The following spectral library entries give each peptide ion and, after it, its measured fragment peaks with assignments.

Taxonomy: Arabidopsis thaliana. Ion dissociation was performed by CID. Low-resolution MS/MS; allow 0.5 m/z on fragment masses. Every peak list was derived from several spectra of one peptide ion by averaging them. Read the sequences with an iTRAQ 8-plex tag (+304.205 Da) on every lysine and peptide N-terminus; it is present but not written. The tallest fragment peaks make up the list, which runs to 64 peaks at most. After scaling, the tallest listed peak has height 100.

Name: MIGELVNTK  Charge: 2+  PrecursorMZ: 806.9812
1308.7 ... 100.0, 683.1 ... 76.7, 1309.8 ... 65.6, 1177.8 ... 59.1 y8, 1064.6 ... 58.2 y7,
451.3 ... 57.3 y1, 918.7 ... 54.2, 436.2 ... 53.1 b1, 798.7 ... 50.1, 796.8 ... 49.5,
947.5 ... 43.4 b6, 1099.2 ... 39.8, 735.5 ... 37.7 b4, 693.6 ... 35.2, 549.4 ... 32.6 b2,
732.7 ... 32.0, 878.7 ... 31.4 y5, 1392.1 ... 29.1, 797.9 ... 28.3, 580.5 ... 26.8,
848.4 ... 26.5 b5, 1178.8 ... 26.5 y8 isotope, 666.5 ... 25.2 y3, 767.2 ... 24.7, 789.5 ... 24.5,
765.6 ... 24.1 y4, 919.7 ... 23.7, 778.8 ... 23.0, 1305.8 ... 20.7, 1056.9 ... 20.3,
1065.7 ... 20.3 y7 isotope, 775.2 ... 20.0, 776.2 ... 19.5, 1070.6 ... 18.5, 784.1 ... 18.0,
1162.6 ... 17.9 b8, 785.2 ... 17.5, 1183.7 ... 17.3, 787.6 ... 17.2, 1061.6 ... 16.6 b7,
1394.1 ... 16.5, 625.4 ... 16.3, 791.8 ... 16.3, 795.2 ... 16.0, 793.0 ... 15.7,
948.5 ... 15.3 b6 isotope, 711.7 ... 15.2, 791.0 ... 14.5, 1393.0 ... 14.4, 736.5 ... 14.1 b4 isotope,
1467.9 ... 14.0, 983.0 ... 14.0, 739.1 ... 13.8, 1394.9 ... 13.8, 552.5 ... 13.7 y2,
761.3 ... 13.6, 1466.9 ... 13.6, 740.9 ... 13.3, 621.5 ... 13.2, 771.3 ... 13.1,
562.5 ... 12.8, 734.9 ... 12.4, 788.5 ... 12.3, 794.2 ... 12.1
Confidence: 99%

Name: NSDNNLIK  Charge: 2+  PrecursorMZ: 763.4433
754.8 ... 100.0 precursor-H2O²⁺, 1221.7 ... 87.0, 1075.6 ... 70.2 b7, 451.3 ... 55.3 y1, 621.4 ... 51.0 b3,
1222.7 ... 50.2, 905.6 ... 41.7 y5, 740.2 ... 37.2, 1307.7 ... 30.2, 1076.6 ... 27.8 b7 isotope,
962.5 ... 26.9 b6, 732.7 ... 21.0, 1107.6 ... 15.4 y7, 906.7 ... 15.1 y5 isotope, 1308.7 ... 15.1,
849.4 ... 14.9 b5, 1204.7 ... 14.8, 548.5 ... 13.8, 745.7 ... 13.4, 746.7 ... 13.3,
1203.6 ... 13.3, 735.6 ... 13.0, 1305.7 ... 12.9, 419.3 ... 12.2 b1, 659.5 ... 12.2 y3-H2O,
755.6 ... 12.1, 564.5 ... 11.7 y2, 1306.9 ... 10.2, 1092.5 ... 10.1, 1303.8 ... 9.9,
963.5 ... 9.6 b6 isotope, 741.2 ... 9.5, 622.4 ... 9.1 b3 isotope, 1379.7 ... 8.5, 1381.9 ... 8.3,
531.5 ... 8.2, 620.7 ... 8.1, 734.8 ... 7.8, 452.3 ... 7.4 y1 isotope, 1093.6 ... 7.3,
1020.6 ... 6.9 y6, 1205.7 ... 6.8, 1057.3 ... 6.8, 418.3 ... 6.4, 1363.8 ... 6.4,
688.5 ... 6.2, 1058.5 ... 5.9, 888.5 ... 5.9 y5-NH3, 1108.8 ... 5.7 y7 isotope, 1074.6 ... 5.5,
753.2 ... 5.4, 744.7 ... 5.4, 1047.6 ... 5.3 a7, 1289.9 ... 5.2, 1380.9 ... 5.1,
650.6 ... 5.1, 1290.7 ... 4.9, 1382.7 ... 4.8, 1304.7 ... 4.7, 1361.7 ... 4.7,
645.6 ... 4.7, 677.6 ... 4.6 y3, 629.9 ... 4.4, 791.6 ... 4.4 y4
Confidence: 99%

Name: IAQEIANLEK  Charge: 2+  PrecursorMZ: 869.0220
1432.8 ... 100.0, 858.8 ... 95.8, 837.3 ... 93.4, 859.7 ... 87.1, 1429.6 ... 82.5,
1319.7 ... 62.8 y9, 451.4 ... 61.5 y1, 1286.5 ... 58.3 b9, 797.4 ... 53.2, 838.5 ... 52.8,
1430.7 ... 51.6, 1431.8 ... 45.7, 725.5 ... 45.5, 1433.8 ... 41.1, 937.6 ... 37.5,
418.3 ... 35.3 b1, 1009.5 ... 35.1, 860.5 ... 33.4, 746.5 ... 33.2 b4, 930.5 ... 31.6 b6,
1283.6 ... 30.9, 851.5 ... 30.4, 1518.9 ... 27.8, 778.8 ... 26.4, 807.5 ... 25.7 y4,
1120.5 ... 25.3 y7, 1320.9 ... 24.2 y9 isotope, 1124.6 ... 24.1, 850.5 ... 23.9, 991.7 ... 23.7 y6,
1044.7 ... 22.7 b7, 829.1 ... 22.0, 788.2 ... 21.3, 1515.8 ... 20.9, 1157.9 ... 20.6,
834.0 ... 20.3, 1287.6 ... 20.2 b9 isotope, 795.3 ... 19.8, 896.5 ... 19.2, 1195.7 ... 19.1,
522.5 ... 18.2, 605.3 ... 18.0, 693.4 ... 17.9 y3, 1516.9 ... 17.8, 1282.6 ... 17.6,
580.5 ... 16.3, 1303.6 ... 16.0, 1514.8 ... 15.5, 1590.7 ... 15.1, 740.5 ... 14.9,
1517.7 ... 14.8, 1090.4 ... 14.8, 617.6 ... 14.7, 753.6 ... 14.7, 726.5 ... 14.6,
566.5 ... 14.5, 992.6 ... 14.2 y6 isotope, 610.5 ... 13.9, 752.3 ... 13.7, 995.7 ... 13.6,
1151.3 ... 13.5, 450.6 ... 13.0, 452.5 ... 13.0 y1 isotope, 794.4 ... 12.9
Confidence: 99%